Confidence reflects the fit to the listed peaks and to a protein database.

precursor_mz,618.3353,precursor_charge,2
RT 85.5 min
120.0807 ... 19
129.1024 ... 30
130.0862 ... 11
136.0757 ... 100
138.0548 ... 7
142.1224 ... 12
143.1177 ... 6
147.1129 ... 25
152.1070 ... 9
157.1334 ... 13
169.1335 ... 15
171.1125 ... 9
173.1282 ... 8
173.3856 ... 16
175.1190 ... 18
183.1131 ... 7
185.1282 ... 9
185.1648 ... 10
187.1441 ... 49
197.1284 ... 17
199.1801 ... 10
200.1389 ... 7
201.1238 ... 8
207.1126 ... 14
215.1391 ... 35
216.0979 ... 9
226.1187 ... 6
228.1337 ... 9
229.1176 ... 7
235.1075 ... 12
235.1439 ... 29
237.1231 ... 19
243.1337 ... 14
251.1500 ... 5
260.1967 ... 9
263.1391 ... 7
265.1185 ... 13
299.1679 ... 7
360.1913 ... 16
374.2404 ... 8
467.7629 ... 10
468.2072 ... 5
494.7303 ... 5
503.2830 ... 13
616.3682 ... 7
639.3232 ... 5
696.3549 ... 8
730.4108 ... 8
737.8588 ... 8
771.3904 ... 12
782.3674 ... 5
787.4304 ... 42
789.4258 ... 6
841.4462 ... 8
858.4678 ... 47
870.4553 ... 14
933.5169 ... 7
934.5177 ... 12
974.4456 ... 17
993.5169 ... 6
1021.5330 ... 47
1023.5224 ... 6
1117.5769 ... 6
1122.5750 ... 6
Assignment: LTYAGNLENLK, probability 0.50; LTYAGNLENIK, probability 0.50
These differ only by I and L, which have the same mass.
Measured neutral mass: 1234.656 Da
Fragment matches (best match): immonium Y (136.0757), a2 (187.1441), y8 (858.4678), y9 (1021.5330), y7 (787.4304), b2 (215.1391), y1-18 (129.1024), y1 (147.1129), int(TY-28) (237.1231), b2-18 (197.1284), b3-18 (360.1913), int(LE) (243.1337), int(YA-28) (207.1126), y4 (503.2830), int(TY) (265.1185), int(YA) (235.1075), y1-17 (130.0862), y2 (260.1967), int(NL) (228.1337), y8-17 (841.4462), y6 (730.4108), y3 (374.2404), y5 (616.3682), int(NL-28) (200.1389), y10 (1122.5750)

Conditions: Experimental condition: organism: human gut microbiota; material: fecal microbes (stool). The digesting enzyme was trypsin. For these measurements the instrument was Orbitrap Fusion and fragmentation was done by HCD.